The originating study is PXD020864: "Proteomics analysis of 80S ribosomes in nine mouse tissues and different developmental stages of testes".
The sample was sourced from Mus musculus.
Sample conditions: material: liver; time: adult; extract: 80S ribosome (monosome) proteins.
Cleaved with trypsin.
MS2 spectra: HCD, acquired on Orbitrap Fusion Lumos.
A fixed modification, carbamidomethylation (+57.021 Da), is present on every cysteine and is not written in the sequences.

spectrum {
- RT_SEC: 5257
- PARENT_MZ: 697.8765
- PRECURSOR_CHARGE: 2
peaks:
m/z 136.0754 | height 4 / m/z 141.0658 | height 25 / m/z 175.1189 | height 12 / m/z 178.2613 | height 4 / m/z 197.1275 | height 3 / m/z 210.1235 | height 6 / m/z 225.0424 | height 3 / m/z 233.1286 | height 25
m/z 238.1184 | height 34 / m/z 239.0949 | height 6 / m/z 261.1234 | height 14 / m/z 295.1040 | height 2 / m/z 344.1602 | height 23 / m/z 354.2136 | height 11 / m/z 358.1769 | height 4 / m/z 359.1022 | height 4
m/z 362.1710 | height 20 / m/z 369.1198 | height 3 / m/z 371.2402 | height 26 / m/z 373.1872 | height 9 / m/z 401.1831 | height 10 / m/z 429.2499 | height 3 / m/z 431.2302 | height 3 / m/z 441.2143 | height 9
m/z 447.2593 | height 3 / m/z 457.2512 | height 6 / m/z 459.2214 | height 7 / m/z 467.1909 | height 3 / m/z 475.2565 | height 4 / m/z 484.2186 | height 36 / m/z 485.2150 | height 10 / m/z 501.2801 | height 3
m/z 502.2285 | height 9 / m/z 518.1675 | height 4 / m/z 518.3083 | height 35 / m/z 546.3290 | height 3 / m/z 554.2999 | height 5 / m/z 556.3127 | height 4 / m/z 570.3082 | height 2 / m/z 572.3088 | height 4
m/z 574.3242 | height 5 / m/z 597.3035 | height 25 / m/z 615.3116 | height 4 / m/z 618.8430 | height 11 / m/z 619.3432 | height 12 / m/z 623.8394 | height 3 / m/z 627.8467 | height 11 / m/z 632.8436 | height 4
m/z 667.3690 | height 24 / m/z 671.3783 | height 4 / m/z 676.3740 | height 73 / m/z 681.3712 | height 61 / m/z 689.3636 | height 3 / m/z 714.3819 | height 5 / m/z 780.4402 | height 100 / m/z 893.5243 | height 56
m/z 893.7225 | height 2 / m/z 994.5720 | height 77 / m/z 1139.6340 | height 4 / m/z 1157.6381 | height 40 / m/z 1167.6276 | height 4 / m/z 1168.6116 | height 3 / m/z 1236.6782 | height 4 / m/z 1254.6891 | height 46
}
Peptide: [Carbamyl]-PPYTIVYFPVR [tentative, 55%]; else other [tentative, 45%]
Peaks accounted for: 780.4402 y(6), 994.5720 y(8), 681.3712 y(5), 893.5243 y(7), 1254.6891 y(10), 1157.6381 y(9), 484.2186 b(4)-H2O, 518.3083 y(4), 238.1184 b(2), 371.2402 y(3), 597.3035 b(5)-H2O, 141.0658 b(1), 233.1286 int PY-CO, 344.1602 int PYT-H2O, 362.1710 int PYT, 261.1234 int PY, 175.1189 y(1), 619.3432 y(10)-H2O++ isotope, 627.8467 y(10)++, 618.8430 y(10)-H2O++, 354.2136 y(3)-NH3, 401.1831 b(3), 502.2285 b(4), 373.1872 a(3), 210.1235 a(2), 714.3819 b(6), 574.3242 int PYTIV, 475.2565 int PYTI, 1236.6782 y(10)-H2O, 1139.6340 y(9)-H2O, 615.3116 b(5), 136.0754 Imm-Y, 501.2801 y(4)-NH3, 689.3636 parent-NH3++, 197.1275 int PV